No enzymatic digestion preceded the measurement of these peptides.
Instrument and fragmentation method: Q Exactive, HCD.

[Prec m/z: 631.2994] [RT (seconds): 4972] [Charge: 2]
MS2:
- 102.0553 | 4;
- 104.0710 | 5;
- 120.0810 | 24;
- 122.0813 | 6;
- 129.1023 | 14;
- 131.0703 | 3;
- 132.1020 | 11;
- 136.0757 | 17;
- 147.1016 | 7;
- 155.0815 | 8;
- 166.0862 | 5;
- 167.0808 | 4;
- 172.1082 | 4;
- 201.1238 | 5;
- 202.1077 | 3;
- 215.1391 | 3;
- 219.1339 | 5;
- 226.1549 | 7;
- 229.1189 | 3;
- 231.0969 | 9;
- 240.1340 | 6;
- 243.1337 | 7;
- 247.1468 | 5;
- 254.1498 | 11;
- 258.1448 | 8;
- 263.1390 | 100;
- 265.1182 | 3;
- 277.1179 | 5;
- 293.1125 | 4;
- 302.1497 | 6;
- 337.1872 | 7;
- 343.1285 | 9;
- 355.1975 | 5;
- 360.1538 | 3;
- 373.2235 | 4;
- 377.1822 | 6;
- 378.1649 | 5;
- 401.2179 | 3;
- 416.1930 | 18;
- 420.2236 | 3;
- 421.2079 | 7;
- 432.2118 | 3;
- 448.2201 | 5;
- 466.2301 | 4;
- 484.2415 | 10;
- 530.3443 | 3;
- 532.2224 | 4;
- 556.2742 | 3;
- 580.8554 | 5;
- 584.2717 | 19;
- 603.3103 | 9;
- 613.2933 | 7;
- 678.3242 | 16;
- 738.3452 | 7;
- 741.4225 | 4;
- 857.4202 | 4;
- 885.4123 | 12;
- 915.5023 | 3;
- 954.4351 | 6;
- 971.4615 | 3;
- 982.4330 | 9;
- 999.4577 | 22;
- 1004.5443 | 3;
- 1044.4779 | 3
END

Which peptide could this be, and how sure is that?
KEYYPGFNPF (0.99)

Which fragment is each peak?
ion	m/z
y1 +F	166.09
y2 +P	263.14
y3 +N	377.18
y6 +PGF	678.32
b2 +KE	258.14
b3 +Y	421.21
b4 +Y	584.27
b6 +PG	738.35
b7 +F	885.41
b8 +N	999.46
y3-NH3	360.15
b2-H2O	240.13
b8-NH3	982.43
a4	556.27
a7	857.42
a8	971.46
int. PG	155.08
int. EY-CO	265.12
int. EY	293.11
int. PGF	302.15
int. PGFN	416.19
imm. E	102.06
imm. F	120.08
imm. Y	136.08

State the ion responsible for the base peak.
m/z 263.1390 is labelled y2, which refers to the last 2 residues (PF), charge 1+.

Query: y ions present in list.
y1, y2, y3 and y6.

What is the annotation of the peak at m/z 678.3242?
m/z 678.3242 = y6; the last 6 residues (PGFNPF), charge 1+.

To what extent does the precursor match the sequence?
The deviation from the calculated m/z of 631.2980 is +2.2 ppm.